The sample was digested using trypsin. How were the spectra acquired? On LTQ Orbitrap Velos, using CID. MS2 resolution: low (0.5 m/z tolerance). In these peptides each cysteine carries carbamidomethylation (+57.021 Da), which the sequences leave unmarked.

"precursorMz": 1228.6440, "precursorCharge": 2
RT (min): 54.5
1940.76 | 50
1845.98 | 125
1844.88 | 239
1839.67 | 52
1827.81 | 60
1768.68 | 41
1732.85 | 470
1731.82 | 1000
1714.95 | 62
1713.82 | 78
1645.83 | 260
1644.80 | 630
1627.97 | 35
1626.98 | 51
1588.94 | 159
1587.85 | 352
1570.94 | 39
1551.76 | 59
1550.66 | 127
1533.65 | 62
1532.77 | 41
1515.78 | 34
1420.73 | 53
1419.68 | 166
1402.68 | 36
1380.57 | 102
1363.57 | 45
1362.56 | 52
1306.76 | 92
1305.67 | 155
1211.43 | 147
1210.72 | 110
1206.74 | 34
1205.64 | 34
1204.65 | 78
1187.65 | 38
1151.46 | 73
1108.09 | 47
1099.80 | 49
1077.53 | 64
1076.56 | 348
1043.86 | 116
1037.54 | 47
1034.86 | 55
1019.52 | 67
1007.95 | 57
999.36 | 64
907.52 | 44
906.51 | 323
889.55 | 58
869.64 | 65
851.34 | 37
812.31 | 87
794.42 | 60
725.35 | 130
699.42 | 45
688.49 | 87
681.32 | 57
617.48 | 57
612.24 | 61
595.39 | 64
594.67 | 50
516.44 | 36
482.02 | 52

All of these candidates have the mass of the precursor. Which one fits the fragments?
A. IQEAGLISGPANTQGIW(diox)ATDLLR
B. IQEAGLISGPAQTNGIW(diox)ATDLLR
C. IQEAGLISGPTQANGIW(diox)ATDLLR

The peptide is IQEAGLISGPANTQGIW(diox)ATDLLR (A). b and y ions matched to peaks: 28 for A, 25 for B and 23 for C.

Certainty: 0.90
Labelled peaks: 516.44 (y4), 595.39 (b6-17), 612.24 (b6), 617.48 (y5), 688.49 (y6), 725.35 (b7), 812.31 (b8), 851.34 (b9-18), 906.51 (y7), 907.52 (y7 isotope), 1007.95 (y19^2+), 1037.54 (b11), 1043.86 (y20^2+), 1076.56 (y9), 1077.53 (y9 isotope), 1108.09 (y21^2+), 1151.46 (b12), 1187.65 (y10-17), 1204.65 (y10), 1205.64 (y10 isotope), 1305.67 (y11), 1306.76 (y11 isotope), 1380.57 (b14), 1402.68 (y12-17), 1419.68 (y12), 1532.77 (b16-18), 1550.66 (b16), 1551.76 (b16 isotope), 1587.85 (y14), 1588.94 (y14 isotope), 1644.80 (y15), 1645.83 (y15 isotope), 1713.82 (y16-18), 1714.95 (y16-18 isotope), 1731.82 (y16), 1732.85 (y16 isotope), 1827.81 (y17-17), 1844.88 (y17), 1845.98 (y17 isotope)